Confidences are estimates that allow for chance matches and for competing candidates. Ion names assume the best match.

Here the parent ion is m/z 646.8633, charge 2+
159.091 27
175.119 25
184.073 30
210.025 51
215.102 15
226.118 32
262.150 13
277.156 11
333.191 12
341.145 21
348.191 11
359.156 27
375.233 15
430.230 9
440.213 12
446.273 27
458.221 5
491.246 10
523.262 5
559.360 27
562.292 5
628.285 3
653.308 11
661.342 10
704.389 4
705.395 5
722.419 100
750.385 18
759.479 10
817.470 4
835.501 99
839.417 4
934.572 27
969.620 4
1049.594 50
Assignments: y1 +R (175.119); y2 +S (262.150); y3 +L (375.233); y4 +A (446.273); y5 +L (559.360); y6 +Y (722.419); y7 +L (835.501); y8 +V (934.572); y9 +D (1049.594); b4 (359.156); b5 +V (458.221); y6-NH3 (705.395); b3-H2O (226.118); b4-H2O (341.145); b5-H2O (440.213); a5 (430.230); VD internal (215.102); LY internal (277.156); YLA internal (348.191); DVLY internal (491.246)
Top hit: GSVDVLYLALSR (confidence 50%); or GSVDVIYLALSR (confidence 50%)
These differ only by I and L, which have the same mass.

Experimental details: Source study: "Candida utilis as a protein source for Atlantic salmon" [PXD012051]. The sample is from Salmo salar. Sample conditions: material: blood plasma. Protease: trypsin. The instrument was Q Exactive.